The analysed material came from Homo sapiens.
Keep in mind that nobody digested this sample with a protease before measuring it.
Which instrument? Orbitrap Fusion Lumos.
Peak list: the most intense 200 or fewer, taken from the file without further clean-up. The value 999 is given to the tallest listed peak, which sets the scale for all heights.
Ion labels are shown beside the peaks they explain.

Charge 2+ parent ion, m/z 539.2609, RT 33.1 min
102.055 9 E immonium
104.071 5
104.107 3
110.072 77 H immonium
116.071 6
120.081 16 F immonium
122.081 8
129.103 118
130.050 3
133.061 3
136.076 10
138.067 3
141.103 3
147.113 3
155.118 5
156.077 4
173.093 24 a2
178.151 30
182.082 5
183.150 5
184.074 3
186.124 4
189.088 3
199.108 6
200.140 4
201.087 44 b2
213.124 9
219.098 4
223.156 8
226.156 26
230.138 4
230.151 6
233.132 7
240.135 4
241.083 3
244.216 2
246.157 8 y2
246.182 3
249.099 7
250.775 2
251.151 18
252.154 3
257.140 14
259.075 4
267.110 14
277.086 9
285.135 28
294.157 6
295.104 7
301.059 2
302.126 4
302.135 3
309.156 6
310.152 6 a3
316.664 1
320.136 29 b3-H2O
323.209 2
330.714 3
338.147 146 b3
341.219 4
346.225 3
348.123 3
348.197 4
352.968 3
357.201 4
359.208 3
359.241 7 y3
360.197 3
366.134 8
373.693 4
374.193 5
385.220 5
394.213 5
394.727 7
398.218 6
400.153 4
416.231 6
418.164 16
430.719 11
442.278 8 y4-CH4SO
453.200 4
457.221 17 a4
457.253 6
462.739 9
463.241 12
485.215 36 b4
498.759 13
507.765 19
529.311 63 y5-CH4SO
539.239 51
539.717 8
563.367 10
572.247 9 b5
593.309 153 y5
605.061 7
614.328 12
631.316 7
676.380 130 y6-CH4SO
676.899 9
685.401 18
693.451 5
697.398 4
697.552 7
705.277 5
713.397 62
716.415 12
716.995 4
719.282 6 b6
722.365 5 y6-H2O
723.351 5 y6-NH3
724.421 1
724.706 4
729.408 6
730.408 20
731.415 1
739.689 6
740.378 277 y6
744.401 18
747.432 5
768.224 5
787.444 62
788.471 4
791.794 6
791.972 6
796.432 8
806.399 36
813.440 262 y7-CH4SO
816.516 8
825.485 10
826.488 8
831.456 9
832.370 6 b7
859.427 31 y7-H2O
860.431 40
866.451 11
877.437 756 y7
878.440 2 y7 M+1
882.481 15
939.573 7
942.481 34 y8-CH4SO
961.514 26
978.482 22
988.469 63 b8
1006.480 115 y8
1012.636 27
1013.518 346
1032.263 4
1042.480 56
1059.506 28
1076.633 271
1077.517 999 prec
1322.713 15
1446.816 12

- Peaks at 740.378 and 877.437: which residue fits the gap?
  The peaks are 137.059 apart, matching histidine (H) with residue mass 137.059.

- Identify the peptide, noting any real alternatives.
  1) AEHFSM[+15.9949]IRA, probability 99%
Probably co-isolated: RLQESVM[+15.9949]EA [z=2] - 219.10 = y2; 366.13 = y3; 614.33 = b5; 713.40 = b6; 860.43 = b7